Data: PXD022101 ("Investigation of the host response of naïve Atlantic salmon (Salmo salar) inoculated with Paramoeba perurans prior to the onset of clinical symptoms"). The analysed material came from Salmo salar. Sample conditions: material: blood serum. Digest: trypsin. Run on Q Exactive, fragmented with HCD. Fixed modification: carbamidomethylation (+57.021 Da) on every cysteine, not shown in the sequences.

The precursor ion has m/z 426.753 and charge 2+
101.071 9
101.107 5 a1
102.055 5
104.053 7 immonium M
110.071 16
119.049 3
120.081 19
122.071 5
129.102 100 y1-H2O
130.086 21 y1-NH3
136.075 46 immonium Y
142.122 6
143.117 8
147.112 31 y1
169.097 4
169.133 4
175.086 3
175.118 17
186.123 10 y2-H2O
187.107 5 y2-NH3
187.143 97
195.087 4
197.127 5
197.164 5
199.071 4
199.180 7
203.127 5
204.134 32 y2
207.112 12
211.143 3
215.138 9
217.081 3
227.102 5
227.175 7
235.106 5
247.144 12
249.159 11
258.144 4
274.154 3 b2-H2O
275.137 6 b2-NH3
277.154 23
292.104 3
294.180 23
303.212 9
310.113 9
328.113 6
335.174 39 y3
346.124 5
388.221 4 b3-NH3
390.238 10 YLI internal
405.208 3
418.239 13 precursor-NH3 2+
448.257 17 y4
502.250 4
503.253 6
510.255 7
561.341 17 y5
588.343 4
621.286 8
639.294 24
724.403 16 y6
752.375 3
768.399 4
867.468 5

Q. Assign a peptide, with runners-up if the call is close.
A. KYLIMGK (prob. 99%)

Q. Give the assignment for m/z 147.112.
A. m/z 147.112 corresponds to y1, i.e. the last residue (K), charge 1+.